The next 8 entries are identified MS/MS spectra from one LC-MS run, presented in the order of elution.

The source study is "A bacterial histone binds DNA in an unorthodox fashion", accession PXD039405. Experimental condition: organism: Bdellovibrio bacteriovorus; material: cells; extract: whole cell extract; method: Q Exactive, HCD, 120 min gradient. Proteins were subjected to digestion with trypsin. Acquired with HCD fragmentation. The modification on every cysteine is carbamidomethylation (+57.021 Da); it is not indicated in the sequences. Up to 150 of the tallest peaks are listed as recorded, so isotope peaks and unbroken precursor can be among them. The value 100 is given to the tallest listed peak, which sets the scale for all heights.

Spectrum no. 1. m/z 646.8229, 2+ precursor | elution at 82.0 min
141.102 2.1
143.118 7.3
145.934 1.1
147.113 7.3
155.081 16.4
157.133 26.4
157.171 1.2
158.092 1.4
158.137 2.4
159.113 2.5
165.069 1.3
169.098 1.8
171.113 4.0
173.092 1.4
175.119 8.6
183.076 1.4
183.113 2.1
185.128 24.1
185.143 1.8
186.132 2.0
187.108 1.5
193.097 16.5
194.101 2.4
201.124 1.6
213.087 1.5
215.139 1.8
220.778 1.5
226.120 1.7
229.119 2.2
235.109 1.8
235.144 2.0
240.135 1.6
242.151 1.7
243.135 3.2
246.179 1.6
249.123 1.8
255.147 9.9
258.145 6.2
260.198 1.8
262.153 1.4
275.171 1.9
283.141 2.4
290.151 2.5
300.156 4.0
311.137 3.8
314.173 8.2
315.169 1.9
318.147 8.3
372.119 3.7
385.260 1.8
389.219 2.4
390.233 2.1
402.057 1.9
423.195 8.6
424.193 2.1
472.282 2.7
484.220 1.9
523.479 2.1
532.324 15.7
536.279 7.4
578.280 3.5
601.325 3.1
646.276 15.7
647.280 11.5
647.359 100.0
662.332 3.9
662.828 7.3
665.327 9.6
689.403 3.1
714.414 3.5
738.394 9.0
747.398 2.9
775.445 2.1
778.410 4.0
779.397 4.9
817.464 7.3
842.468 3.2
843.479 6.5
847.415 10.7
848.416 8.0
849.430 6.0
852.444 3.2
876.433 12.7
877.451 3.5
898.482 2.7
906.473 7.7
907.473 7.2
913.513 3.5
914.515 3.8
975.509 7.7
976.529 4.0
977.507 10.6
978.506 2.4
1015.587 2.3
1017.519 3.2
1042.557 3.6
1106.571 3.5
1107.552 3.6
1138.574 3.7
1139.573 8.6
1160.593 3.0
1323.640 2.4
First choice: GPYVELEDGSVK (prob. 0.90)
Fragment matches: 147.11 (y1) | 246.18 (y2) | 390.23 (y4) | 747.40 (y7) | 876.43 (y8) | 975.51 (y9) | 1138.57 (y10) | 155.08 (b2) | 318.15 (b3) | 290.15 (a3)

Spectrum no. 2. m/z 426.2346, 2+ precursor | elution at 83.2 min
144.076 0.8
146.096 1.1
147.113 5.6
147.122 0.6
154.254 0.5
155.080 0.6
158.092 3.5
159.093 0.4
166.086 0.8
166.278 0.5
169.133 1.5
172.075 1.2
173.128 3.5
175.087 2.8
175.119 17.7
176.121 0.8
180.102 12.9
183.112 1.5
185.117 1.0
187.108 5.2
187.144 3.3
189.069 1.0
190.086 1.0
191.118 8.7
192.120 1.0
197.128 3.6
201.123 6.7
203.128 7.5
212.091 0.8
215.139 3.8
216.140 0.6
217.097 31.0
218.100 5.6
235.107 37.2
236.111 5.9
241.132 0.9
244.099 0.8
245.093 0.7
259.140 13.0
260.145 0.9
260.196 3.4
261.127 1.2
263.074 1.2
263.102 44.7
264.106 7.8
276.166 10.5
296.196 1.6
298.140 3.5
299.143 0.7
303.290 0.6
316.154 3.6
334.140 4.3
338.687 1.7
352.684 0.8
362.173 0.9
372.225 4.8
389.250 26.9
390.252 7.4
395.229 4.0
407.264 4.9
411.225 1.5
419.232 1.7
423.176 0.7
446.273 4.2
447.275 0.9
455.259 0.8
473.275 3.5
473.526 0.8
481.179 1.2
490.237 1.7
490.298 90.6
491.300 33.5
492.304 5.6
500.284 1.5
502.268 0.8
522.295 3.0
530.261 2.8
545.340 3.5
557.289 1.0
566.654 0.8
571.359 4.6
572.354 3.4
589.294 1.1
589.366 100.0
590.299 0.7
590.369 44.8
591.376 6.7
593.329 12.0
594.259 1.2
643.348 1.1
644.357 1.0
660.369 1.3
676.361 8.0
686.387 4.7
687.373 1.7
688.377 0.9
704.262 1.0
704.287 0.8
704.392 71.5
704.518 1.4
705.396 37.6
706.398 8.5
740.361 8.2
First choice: FDVTLTR (prob. 0.99)
Fragment matches: 175.12 (y1) | 276.17 (y2) | 389.25 (y3) | 490.30 (y4) | 589.37 (y5) | 704.39 (y6) | 263.10 (b2) | 362.17 (b3) | 158.09 (y1-NH3) | 259.14 (y2-NH3) | 372.23 (y3-NH3) | 473.28 (y4-NH3) | 571.36 (y5-H2O) | 686.39 (y6-H2O) | 245.09 (b2-H2O) | 235.11 (a2) | 173.13 (VT-CO internal) | 183.11 (VT-H2O internal) | 187.14 (TL-CO internal) | 197.13 (TL-H2O internal) | 201.12 (VT internal) | 215.14 (TL internal) | 176.12 (y1 isotope) | 216.14 (TL internal isotope) | 236.11 (a2 isotope) | 260.15 (y2-NH3 isotope) | 264.11 (b2 isotope) | 390.25 (y3 isotope) | 491.30 (y4 isotope) | 492.30 (y4 2nd isotope) | 590.37 (y5 isotope) | 591.38 (y5 2nd isotope) | 705.40 (y6 isotope) | 706.40 (y6 2nd isotope)
Apparently also in the isolation window: LM[Oxidation]ADFLK, charge 2, m/z 427.23; its peaks: 147.11 (y1) | 260.20 (y2) | 261.13 (b2) | 407.26 (y3) | 522.30 (y4) | 593.33 (y5) | 594.26 (b5) | 740.36 (y6)

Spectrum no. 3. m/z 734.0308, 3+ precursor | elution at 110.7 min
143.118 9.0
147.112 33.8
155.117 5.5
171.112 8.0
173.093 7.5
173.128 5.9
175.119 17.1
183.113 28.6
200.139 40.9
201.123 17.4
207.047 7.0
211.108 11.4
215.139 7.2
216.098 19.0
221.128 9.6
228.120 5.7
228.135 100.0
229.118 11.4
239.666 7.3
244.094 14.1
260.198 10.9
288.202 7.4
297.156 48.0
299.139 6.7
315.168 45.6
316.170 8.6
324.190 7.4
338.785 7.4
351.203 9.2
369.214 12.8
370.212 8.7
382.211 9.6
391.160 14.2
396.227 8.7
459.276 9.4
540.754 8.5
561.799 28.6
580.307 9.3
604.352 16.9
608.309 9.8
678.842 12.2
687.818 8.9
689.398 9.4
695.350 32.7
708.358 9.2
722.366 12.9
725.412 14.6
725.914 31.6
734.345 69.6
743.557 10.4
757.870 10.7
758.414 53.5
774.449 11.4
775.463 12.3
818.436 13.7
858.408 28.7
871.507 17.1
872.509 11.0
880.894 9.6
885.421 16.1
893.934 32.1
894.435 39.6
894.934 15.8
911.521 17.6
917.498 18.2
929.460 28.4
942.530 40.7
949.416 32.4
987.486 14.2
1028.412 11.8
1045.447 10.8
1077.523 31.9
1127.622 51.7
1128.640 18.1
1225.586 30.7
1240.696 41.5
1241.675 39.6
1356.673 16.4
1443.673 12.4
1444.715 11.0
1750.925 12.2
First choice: INSVGSQASDGWSHGIAAAMLK (prob. 0.99)
Fragment matches: 147.11 (y1) | 260.20 (y2) | 604.35 (y6) | 774.45 (y8) | 911.52 (y9) | 1356.67 (y13) | 678.84 (y13²⁺) | 722.37 (y14²⁺) | 757.87 (y15²⁺) | 893.93 (y18²⁺) | 228.14 (b2) | 315.17 (b3) | 885.42 (y18-NH3²⁺) | 211.11 (b2-NH3) | 297.16 (b3-H2O) | 396.23 (b4-H2O) | 200.14 (a2) | 316.17 (AML internal) | 894.44 (y18²⁺ isotope) | 894.93 (y18²⁺ 2nd isotope)

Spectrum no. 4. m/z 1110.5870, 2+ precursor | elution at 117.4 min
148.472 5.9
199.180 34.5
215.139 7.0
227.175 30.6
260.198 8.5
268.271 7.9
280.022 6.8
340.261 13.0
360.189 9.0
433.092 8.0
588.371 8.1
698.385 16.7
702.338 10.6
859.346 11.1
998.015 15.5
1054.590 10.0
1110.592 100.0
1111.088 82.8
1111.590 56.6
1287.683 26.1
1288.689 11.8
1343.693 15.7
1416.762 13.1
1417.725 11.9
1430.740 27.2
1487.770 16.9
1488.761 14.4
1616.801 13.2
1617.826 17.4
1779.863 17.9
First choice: LILTYEAEAENIRTDDIIK (prob. 0.90)
Fragment matches: 260.20 (y2) | 1287.68 (y11) | 1487.77 (y13) | 1616.80 (y14) | 1779.86 (y15) | 227.18 (b2) | 340.26 (b3) | 1617.83 (b14) | 1343.69 (b12-NH3) | 199.18 (a2) | 1110.59 (precursor²⁺) | 215.14 (LT internal) | 1111.09 (precursor²⁺ isotope) | 1111.59 (precursor²⁺ 2nd isotope) | 1288.69 (y11 isotope) | 1488.76 (y13 isotope)

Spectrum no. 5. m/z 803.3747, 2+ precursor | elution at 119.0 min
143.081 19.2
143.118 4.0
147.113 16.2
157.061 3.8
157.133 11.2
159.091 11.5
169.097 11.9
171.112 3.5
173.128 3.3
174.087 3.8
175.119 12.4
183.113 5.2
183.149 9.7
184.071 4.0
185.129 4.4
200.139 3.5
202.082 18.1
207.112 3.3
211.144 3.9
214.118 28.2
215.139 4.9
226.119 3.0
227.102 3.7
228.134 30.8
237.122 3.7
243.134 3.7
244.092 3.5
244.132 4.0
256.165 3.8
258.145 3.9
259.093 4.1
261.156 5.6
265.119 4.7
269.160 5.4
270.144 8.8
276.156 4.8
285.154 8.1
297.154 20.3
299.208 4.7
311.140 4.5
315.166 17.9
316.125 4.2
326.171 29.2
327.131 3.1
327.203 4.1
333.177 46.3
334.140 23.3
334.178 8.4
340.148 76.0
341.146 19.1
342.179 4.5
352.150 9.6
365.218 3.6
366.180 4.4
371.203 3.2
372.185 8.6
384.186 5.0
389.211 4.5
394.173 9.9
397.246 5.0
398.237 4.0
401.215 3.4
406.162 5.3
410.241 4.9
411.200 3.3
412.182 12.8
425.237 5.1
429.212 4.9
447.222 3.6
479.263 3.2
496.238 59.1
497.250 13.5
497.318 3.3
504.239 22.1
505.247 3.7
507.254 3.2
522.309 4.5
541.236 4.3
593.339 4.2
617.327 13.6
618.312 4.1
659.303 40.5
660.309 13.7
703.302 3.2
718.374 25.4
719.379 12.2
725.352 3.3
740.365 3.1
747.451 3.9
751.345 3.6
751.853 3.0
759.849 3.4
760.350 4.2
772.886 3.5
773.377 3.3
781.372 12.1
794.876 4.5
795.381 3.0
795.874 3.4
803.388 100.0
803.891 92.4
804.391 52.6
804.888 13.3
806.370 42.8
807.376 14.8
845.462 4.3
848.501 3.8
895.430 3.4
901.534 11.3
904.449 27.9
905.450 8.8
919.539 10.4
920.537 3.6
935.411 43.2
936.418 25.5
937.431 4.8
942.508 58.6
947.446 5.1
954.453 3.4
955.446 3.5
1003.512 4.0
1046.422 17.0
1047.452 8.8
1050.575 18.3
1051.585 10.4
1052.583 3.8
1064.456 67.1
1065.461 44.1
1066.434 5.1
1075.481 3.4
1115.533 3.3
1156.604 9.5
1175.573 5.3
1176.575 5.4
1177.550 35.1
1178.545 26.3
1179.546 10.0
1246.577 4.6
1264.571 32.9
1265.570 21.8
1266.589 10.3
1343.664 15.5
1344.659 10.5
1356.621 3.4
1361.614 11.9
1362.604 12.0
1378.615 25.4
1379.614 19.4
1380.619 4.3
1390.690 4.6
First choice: GGINSLEEFYYGEK (prob. 0.99)
Fragment matches: 147.11 (y1) | 276.16 (y2) | 333.18 (y3) | 496.24 (y4) | 659.30 (y5) | 806.37 (y6) | 935.41 (y7) | 1064.46 (y8) | 1177.55 (y9) | 1264.57 (y10) | 1378.62 (y11) | 228.13 (b3) | 342.18 (b4) | 429.21 (b5) | 947.45 (b9) | 258.15 (y2-H2O) | 315.17 (y3-H2O) | 411.20 (b5-H2O) | 412.18 (b5-NH3) | 200.14 (a3) | 401.22 (a5) | 285.15 (GIN internal) | 372.19 (GINS internal) | 406.16 (EEF internal) | 334.18 (y3 isotope) | 660.31 (y5 isotope) | 807.38 (y6 isotope) | 936.42 (y7 isotope) | 1065.46 (y8 isotope) | 1178.55 (y9 isotope) | 1179.55 (y9 2nd isotope) | 1265.57 (y10 isotope) | 1379.61 (y11 isotope) | 1380.62 (y11 2nd isotope)
Apparently also in the isolation window: AAAIAVIHTAM[Oxidation]PAGDVWTIDQNK, charge 3, m/z 803.75; its peaks: 143.08 (b2) | 214.12 (b3) | 261.16 (y2) | 327.20 (b4) | 389.21 (y3) | 398.24 (b5) | 504.24 (y4) | 617.33 (y5) | 718.37 (y6) | 747.45 (b8) | 848.50 (b9) | 904.45 (y7) | 919.54 (b10) | 1175.57 (y10) | 1343.66 (y12)

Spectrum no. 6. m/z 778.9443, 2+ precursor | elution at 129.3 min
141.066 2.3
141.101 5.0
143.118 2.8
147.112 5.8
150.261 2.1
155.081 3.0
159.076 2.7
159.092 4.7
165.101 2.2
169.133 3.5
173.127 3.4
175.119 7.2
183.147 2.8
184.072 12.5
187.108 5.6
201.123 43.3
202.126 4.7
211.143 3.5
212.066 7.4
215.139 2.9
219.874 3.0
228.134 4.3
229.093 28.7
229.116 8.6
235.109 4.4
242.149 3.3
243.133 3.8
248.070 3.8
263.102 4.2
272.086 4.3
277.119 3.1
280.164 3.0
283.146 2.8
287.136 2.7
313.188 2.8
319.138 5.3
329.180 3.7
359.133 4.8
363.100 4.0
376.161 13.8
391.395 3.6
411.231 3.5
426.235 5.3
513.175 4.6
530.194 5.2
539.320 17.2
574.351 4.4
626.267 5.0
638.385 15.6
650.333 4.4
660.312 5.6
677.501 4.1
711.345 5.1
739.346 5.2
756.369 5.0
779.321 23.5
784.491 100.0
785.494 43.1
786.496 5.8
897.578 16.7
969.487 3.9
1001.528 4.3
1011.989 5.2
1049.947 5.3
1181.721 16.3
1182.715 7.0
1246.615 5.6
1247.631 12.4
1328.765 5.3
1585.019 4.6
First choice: NNFGNLIPLSQLVK (prob. 0.90)
Fragment matches: 147.11 (y1) | 574.35 (y5) | 784.49 (y7) | 897.58 (y8) | 1181.72 (y11) | 229.09 (b2) | 376.16 (b3) | 660.31 (b6) | 212.07 (b2-NH3) | 359.13 (b3-NH3) | 530.19 (b5-NH3) | 756.37 (b7-NH3) | 173.13 (LS-CO internal) | 183.15 (IP-CO internal) | 201.12 (LS internal) | 211.14 (IP internal) | 228.13 (NL internal) | 242.15 (QL internal) | 319.14 (NFG internal) | 329.18 (LSQ internal) | 426.24 (PLSQ internal) | 539.32 (PLSQL internal) | 638.39 (PLSQLV internal) | 202.13 (LS internal isotope) | 785.49 (y7 isotope) | 786.50 (y7 2nd isotope) | 1182.72 (y11 isotope)

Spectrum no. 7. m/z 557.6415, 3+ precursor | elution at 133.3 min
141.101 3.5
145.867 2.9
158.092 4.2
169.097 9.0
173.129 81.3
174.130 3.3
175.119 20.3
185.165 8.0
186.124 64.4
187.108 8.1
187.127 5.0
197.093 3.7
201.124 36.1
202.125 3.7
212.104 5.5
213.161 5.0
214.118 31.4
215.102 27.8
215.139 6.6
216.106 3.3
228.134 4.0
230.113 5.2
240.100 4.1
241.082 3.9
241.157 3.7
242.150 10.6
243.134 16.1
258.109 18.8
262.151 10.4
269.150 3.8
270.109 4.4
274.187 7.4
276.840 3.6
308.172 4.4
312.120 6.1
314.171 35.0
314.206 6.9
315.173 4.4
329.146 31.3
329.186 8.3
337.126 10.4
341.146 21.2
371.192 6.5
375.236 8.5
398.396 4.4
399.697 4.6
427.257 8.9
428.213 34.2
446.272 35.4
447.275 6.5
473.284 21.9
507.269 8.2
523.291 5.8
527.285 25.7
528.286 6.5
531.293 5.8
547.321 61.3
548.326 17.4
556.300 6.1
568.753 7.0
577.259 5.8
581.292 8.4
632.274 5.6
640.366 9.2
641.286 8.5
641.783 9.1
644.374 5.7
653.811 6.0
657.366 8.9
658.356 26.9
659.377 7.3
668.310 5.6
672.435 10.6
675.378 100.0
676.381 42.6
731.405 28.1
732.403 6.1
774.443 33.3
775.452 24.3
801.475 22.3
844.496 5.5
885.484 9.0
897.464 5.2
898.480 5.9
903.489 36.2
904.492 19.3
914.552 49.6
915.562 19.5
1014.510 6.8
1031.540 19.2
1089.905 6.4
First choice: NVDVVLQEVQTALSR (prob. 0.99)
Fragment matches: 175.12 (y1) | 262.15 (y2) | 375.24 (y3) | 446.27 (y4) | 547.32 (y5) | 675.38 (y6) | 774.44 (y7) | 903.49 (y8) | 1031.54 (y9) | 214.12 (b2) | 329.15 (b3) | 428.21 (b4) | 527.29 (b5) | 640.37 (b6) | 897.46 (b8) | 158.09 (y1-NH3) | 657.37 (y6-H2O) | 658.36 (y6-NH3) | 329.19 (y6-H2O²⁺) | 885.48 (y8-H2O) | 507.27 (y9-H2O²⁺) | 197.09 (b2-NH3) | 312.12 (b3-NH3) | 186.12 (a2) | 173.13 (LS-CO internal) | 185.17 (VL-CO internal) | 187.11 (VD-CO internal) | 201.12 (LS internal) | 212.10 (QT-H2O internal) | 213.16 (VL internal) | 215.10 (VD internal) | 228.13 (VQ internal) | 230.11 (QT internal) | 240.10 (QE-H2O internal) | 242.15 (LQ internal) | 258.11 (QE internal) | 314.17 (VDV internal) | 371.19 (LQE internal) | 427.26 (DVVL internal) | 174.13 (LS-CO internal isotope) | 187.13 (a2 isotope) | 202.13 (LS internal isotope) | 216.11 (VD internal isotope) | 315.17 (VDV internal isotope) | 447.28 (y4 isotope) | 528.29 (b5 isotope) | 548.33 (y5 isotope) | 676.38 (y6 isotope) | 775.45 (y7 isotope) | 904.49 (y8 isotope)

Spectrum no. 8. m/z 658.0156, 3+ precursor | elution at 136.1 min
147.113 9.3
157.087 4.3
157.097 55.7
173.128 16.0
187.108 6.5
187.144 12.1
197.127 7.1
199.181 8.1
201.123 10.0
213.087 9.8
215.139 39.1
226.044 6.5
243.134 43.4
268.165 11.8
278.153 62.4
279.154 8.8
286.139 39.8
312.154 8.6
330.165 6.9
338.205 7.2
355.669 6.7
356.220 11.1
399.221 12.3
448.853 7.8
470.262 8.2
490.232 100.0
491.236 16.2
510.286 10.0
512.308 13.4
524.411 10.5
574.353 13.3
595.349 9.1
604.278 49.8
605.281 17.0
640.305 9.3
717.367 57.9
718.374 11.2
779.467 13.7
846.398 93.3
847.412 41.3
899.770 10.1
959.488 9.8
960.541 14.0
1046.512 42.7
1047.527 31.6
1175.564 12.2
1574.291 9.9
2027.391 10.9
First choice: GVELLATIESIEINPDMK (prob. 0.99)
Fragment matches: 147.11 (y1) | 278.15 (y2) | 490.23 (y4) | 604.28 (y5) | 717.37 (y6) | 846.40 (y7) | 959.49 (y8) | 1046.51 (y9) | 1175.56 (y10) | 157.10 (b2) | 286.14 (b3) | 399.22 (b4) | 512.31 (b5) | 779.47 (b8-H2O) | 173.13 (SI-CO internal) | 187.14 (TI-CO internal) | 197.13 (TI-H2O internal) | 201.12 (SI internal) | 213.09 (PD internal) | 215.14 (TI internal) | 243.13 (EL internal) | 312.15 (IES-H2O internal) | 330.17 (IES internal) | 338.21 (ELL-H2O internal) | 356.22 (ELL internal) | 470.26 (IEIN internal) | 279.15 (y2 isotope) | 491.24 (y4 isotope) | 605.28 (y5 isotope) | 718.37 (y6 isotope)